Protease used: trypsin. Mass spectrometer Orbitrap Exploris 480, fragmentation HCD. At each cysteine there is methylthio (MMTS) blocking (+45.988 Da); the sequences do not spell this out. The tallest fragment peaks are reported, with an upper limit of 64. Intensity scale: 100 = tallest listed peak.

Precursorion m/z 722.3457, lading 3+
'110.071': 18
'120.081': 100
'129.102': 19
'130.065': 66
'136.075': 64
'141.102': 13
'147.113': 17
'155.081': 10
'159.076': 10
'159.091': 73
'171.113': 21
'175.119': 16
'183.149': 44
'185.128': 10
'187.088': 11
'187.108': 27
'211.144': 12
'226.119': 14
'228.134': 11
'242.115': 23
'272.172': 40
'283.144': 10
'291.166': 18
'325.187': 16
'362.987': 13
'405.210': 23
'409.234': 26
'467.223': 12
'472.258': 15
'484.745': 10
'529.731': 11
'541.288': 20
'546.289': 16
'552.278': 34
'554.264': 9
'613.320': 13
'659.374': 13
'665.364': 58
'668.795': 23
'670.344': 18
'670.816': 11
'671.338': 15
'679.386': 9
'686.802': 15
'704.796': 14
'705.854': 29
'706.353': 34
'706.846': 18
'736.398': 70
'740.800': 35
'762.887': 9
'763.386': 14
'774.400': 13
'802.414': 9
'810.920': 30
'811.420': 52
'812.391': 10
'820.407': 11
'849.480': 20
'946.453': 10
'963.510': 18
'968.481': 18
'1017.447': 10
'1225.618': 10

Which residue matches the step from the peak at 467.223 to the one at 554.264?
The interval measures 87.041 and matches serine (S), residue mass 87.032.

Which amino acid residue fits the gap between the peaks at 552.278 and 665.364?
The gap amounts to 113.086; the matching residue is leucine or isoleucine (L/I) at residue mass 113.084.

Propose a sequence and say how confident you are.
#1 SGPPGASSNGFNENLALFNSGK | 99%

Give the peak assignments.
imm F (120.081) | y7 (736.398) | y6 (665.364) | y5 (552.278) | y13^2 iso1 (706.353) | y13^2 (705.854) | y2-NH3 (187.108) | b3 (242.115) | y4 (405.210) | y8 (849.480) | y1-H2O (129.102) | y9 (963.510) | y3 (291.166) | y1 (147.113) | int(PGA) (226.119) | y14^2 iso1 (763.386) | b6 (467.223) | b7 (554.264) | y14^2 (762.887)

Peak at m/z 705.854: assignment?
m/z: 705.854 | Ion: y13^2 | Description: the last 13 residues (GFNENLALFNSGK), charge 2+

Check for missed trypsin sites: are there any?
Missed cleavages: none.

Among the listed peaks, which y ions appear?
y1, y3, y4, y5, y6, y7, y8, y9, y13 and y14.

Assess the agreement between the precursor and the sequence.
The m/z should be 722.3468 in theory, so the error is -1.5 ppm.